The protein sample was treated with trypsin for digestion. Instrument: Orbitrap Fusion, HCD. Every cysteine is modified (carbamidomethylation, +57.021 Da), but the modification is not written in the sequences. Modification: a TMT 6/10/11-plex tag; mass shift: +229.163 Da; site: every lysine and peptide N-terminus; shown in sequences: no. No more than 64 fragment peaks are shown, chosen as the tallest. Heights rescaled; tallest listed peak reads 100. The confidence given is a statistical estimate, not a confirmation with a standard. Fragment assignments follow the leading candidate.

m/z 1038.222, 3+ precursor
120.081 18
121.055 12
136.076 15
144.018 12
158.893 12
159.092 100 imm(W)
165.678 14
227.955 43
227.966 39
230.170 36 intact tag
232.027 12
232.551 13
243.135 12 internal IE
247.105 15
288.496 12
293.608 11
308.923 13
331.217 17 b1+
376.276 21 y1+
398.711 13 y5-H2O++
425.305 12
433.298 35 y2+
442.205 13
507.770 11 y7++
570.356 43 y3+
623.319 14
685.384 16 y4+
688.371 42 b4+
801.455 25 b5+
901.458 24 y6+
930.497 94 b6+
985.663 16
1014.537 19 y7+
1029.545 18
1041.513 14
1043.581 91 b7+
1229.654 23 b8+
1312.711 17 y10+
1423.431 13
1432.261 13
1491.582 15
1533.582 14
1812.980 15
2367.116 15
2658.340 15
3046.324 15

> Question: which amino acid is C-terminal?
Lysine, K.

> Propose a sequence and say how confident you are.
TIEDIELWLSEIEGQLLSEDHGK - very strong, 99%

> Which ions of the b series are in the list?
b1, b4, b5, b6, b7 and b8.

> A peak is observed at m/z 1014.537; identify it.
m/z 1014.537 is y7+: the last 7 residues (LSEDHGK), charge 1+.